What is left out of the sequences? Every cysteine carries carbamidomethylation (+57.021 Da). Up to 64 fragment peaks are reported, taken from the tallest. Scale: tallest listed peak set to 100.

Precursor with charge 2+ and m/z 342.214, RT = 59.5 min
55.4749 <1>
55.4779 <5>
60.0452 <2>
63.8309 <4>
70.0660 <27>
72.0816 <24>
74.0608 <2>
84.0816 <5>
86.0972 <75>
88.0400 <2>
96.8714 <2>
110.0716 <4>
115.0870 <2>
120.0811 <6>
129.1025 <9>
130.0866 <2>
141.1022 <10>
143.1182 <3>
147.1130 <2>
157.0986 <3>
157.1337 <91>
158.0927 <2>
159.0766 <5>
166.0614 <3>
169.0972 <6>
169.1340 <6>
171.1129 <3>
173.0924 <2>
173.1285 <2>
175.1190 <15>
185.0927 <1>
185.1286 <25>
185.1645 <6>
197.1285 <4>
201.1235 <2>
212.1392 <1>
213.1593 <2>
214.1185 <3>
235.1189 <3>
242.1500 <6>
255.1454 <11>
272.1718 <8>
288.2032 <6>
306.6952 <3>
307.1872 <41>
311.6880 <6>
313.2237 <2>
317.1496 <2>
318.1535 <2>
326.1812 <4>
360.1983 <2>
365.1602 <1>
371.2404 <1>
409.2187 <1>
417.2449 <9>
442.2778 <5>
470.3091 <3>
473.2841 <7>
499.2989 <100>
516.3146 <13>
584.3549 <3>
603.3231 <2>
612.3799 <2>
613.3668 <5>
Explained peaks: 175.1190 -> y1 | 272.1718 -> y2 | 442.2778 -> y4 | 499.2989 -> y5 | 612.3799 -> y6 | 306.6952 -> y6++ | 185.1286 -> b2 | 242.1500 -> b3 | 158.0927 -> y1-NH3 | 255.1454 -> y2-NH3 | 326.1812 -> y3-NH3 | 157.1337 -> a2 | 129.1025 -> internal GV-CO | 141.1022 -> internal AP-CO | 143.1182 -> internal LG-CO | 157.0986 -> internal GV | 169.0972 -> internal AP | 171.1129 -> internal LG | 70.0660 -> imm P | 72.0816 -> imm V | 86.0972 -> imm L/I
First choice: ALGVAPR, fairly high
Mods: none
Elemental formula: C30H54N10O8
Calculated monoisotopic mass: 682.4126 Da
Intensity explained: 70%
Cleavages seen: 5 of 6
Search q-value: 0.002
Neutral mass: 682.413 Da

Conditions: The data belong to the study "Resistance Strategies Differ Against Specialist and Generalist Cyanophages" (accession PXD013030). Experimental condition: organism: Synechococcus; treatment: cyanophage infection. Digestion of the proteins employed trypsin. Spectra were recorded on Q Exactive using HCD fragmentation.